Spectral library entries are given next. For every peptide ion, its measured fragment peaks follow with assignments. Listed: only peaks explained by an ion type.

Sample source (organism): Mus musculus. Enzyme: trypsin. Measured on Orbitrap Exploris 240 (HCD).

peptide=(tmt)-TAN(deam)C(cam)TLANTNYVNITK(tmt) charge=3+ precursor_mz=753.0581
477.316  100 [y2], 778.347  95 [b5], 704.438  84 [y4], 891.429  69 [b6], 962.465  61 [b7], 376.270  42 [y1], 230.166  38 [cleaved tag], 803.505  37 [y5], 517.274  36 [b3], 136.074  36 [imm. Y],
760.337  32 [b5-H2O], 590.398  32 [y3], 677.301  30 [b4], 216.094  24 [internal NT], 1076.505  23 [b8], 750.352  19 [a5], 863.435  19 [a6], 687.411  11 [y4-NH3], 198.084  11 [internal NT-H2O], 1291.592  9 [b10],
966.566  9 [y6], 402.249  8 [b2], 873.419  8 [b6-H2O], 934.470  7 [a7], 186.084  7 [internal AN], 649.307  7 [a4], 250.115  7 [internal NY-CO], 269.120  6 [internal ANT-H2O], 214.115  6 [internal VN], 1177.555  6 [b9],
379.155  5 [internal TNY], 331.212  5 [b1], 287.131  5 [internal ANT], 278.108  5 [internal NY], 188.100  4 [internal NT-CO], 377.176  4 [internal NYV], 1080.606  4 [y7], 493.196  4 [internal NTNY], 312.125  4 [internal NTN-H2O], 133.041  4 [imm. C(cam)],
786.479  3 [y5-NH3], 1274.573  3 [b10-NH3], 330.136  3 [internal NTN], 459.306  3 [y2-H2O], 1159.541  2 [b9-H2O]
ID confidence: almost certain

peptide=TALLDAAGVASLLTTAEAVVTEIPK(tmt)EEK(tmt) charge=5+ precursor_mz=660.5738
544.831  100 [y5++], 716.414  38 [y8++], 765.947  25 [y9++], 173.089  18 [b2], 601.372  18 [y6++], 1088.652  17 [y5], 665.892  16 [y7++], 286.171  12 [b3], 145.095  11 [a2], 713.369  8 [b8],
815.483  7 [y10++], 231.094  6 [internal TE], 201.084  6 [internal AE], 851.000  5 [y11++], 230.167  5 [cleaved tag], 812.438  4 [b9], 496.306  4 [y4++], 695.360  4 [b8-H2O], 634.351  4 [y3], 272.120  4 [internal AEA],
916.023  4 [y12++ M+1], 185.089  4 [internal TT-H2O], 312.150  4 [internal VTE-H2O], 376.270  4 [y1], 952.492  4 [b11-H2O], 201.120  4 [internal SL], 302.130  4 [internal TAE], 505.309  3 [y2], 183.110  3 [internal SL-H2O], 173.126  3 [internal SL-CO],
585.316  3 [b6], 203.099  3 [internal TT], 342.197  3 [internal LLD], 1431.828  3 [y8], 915.519  3 [y12++], 330.160  3 [internal VTE], 199.177  3 [internal LL-CO], 567.304  2 [b6-H2O], 514.279  2 [b5], 656.352  2 [b7],
794.430  2 [b9-H2O], 300.151  2 [internal LDA], 363.557  2 [y5+++], 638.341  2 [b7-H2O], 315.125  2 [internal DAAG], 403.175  2 [internal TTAE], 258.105  2 [internal DAA], 656.886  2 [y7-H2O++], 991.603  2 [y4], 707.910  2 [y8-H2O++ M+1],
756.943  2 [y9-H2O++], 1201.733  2 [y6], 229.115  2 [internal LD], 707.409  2 [y8-H2O++], 227.171  2 [internal LL], 883.475  2 [b10]
ID confidence: almost certain